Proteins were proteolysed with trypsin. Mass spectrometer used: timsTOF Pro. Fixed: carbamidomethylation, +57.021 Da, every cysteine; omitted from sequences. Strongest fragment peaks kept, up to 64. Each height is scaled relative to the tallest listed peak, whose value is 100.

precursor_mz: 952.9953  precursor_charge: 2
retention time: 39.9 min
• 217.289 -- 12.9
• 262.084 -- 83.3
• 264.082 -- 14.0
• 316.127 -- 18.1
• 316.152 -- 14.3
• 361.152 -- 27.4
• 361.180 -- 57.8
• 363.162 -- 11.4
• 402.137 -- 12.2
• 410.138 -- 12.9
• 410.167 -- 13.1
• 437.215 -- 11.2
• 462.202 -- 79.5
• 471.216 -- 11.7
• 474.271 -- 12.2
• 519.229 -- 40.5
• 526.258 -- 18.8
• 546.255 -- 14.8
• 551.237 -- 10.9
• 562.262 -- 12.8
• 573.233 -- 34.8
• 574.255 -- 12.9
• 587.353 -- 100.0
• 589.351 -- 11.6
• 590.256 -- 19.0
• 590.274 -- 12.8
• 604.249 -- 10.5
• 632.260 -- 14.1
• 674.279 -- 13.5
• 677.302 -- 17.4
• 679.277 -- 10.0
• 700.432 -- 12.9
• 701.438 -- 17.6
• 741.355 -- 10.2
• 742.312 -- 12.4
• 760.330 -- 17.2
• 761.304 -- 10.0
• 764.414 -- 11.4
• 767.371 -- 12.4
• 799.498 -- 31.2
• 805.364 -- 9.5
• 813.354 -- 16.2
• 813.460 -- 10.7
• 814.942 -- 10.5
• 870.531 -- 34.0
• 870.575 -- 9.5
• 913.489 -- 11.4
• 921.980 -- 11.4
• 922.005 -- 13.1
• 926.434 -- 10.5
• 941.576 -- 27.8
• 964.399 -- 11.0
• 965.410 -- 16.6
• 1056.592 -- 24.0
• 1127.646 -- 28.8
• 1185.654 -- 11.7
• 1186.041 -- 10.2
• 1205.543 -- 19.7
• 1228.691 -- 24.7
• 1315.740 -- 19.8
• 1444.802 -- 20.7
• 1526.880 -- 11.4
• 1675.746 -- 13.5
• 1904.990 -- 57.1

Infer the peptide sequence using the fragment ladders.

From precursor m/z 952.9953 and charge 2+, the neutral mass comes to 1903.976 Da.

The y-ion series, read from the C-terminus, with a start of 19.018 (water plus a proton):
y? 361.180: +342.162 = a gap that may be R + W (this step gives no order)
y? 474.271: +113.091 = L/I
y? 587.353: +113.082 = L/I
y? 700.432: +113.079 = L/I
y? 799.498: +99.066 = V
y? 870.531: +71.033 = A
y? 941.576: +71.045 = A
y? 1056.592: +115.016 = D
y? 1127.646: +71.054 = A
y? 1228.691: +101.045 = T
y? 1315.740: +87.049 = S
Between the last y ion and the whole peptide (MH+): 589.24 = an unresolved gap

b ions, from the N-terminus, starting at a proton (1.007):
b2 262.084: +261.077 = a gap that may be C(+57.02) + T, or M(+15.99) + N (this step gives no order)
b3 361.152: +99.068 = V
b4 462.202: +101.050 = T
b5 519.229: +57.027 = G
b6 590.256: +71.027 = A
b7 677.302: +87.046 = S
b? 964.399: +287.097 = an unresolved gap
b? 1205.543: +241.144 = a gap that may be L/I + Q (this step gives no order)

What the steps support is <gap 261.077>VTGASTADAAVLLL<gap 342.162>; they leave the rest open. Mass does not tell L from I, so L stands for either.

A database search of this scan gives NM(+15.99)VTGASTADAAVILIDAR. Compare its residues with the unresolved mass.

NM(+15.99) weighs 261.078, for the gap of 261.077.
DAR weighs 342.165, for the gap of 342.162.
The peptide's calculated mass is 1903.967 Da.

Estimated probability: 99%
Annotation: 361.18 (y3) | 474.27 (y4) | 587.35 (y5) | 700.43 (y6) | 799.50 (y7) | 870.53 (y8) | 941.58 (y9) | 1056.59 (y10) | 1127.65 (y11) | 1228.69 (y12) | 1315.74 (y13) | 262.08 (b2) | 361.15 (b3) | 462.20 (b4) | 519.23 (b5) | 590.26 (b6) | 677.30 (b7) | 964.40 (b10) | 1205.54 (b13) | 764.41 (y16-NH3^2+) | 813.46 (y17-H2O^2+) | 526.26 (b6-CH4SO) | 573.23 (b6-NH3) | 760.33 (b8-H2O) | 761.30 (b8-NH3) | 562.26 (a6)